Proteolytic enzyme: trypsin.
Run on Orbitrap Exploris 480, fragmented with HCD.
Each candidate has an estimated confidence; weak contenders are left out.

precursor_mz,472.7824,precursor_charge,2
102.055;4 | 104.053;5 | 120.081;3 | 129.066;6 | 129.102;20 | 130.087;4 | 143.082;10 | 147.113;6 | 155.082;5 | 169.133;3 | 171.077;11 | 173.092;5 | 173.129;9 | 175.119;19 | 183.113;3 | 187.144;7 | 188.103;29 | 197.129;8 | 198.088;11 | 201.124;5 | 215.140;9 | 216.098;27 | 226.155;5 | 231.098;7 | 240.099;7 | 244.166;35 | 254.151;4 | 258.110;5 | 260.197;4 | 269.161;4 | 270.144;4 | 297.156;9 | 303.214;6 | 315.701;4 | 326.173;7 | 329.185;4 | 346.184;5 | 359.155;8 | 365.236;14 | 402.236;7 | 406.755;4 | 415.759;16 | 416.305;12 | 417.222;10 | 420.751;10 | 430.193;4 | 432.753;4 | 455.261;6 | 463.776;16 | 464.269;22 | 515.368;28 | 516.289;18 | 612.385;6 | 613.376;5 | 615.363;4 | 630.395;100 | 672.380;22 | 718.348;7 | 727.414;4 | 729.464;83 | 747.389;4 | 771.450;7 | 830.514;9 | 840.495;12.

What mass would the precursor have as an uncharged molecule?
Using (m/z − 1.00728) × 2, the mass is 943.550 Da.

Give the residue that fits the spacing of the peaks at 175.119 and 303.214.
The difference is 128.095, which corresponds to lysine (K), residue mass 128.095.

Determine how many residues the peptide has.
The peptide is 8 residues long.

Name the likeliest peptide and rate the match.
NTVDVLKR, 99%

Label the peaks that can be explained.
TV-CO internal at 173.129, y(1) at 175.119, TV-H2O internal at 183.113, a(2) at 188.103, b(2)-H2O at 198.088, TV internal at 201.124, b(2) at 216.098, b(3)-H2O at 297.156, y(2) at 303.214, y(5)²⁺ at 315.701, y(6)²⁺ at 365.236, y(7)-H2O²⁺ at 406.755, y(7)²⁺ at 415.759, b(4) at 430.193, precursor-H2O²⁺ at 463.776, precursor-NH3²⁺ at 464.269, y(4) at 515.368, y(5)-H2O at 612.385, y(5) at 630.395, y(6) at 729.464, y(7) at 830.514
Probable second peptide in the scan: ATVGVVAGGGR, 2+, precursor 472.27. Ions: b(2) at 173.092, b(4) at 329.185, y(4) at 346.184, y(5) at 417.222, y(6) at 516.289, y(7) at 615.363, y(8) at 672.380, y(9) at 771.450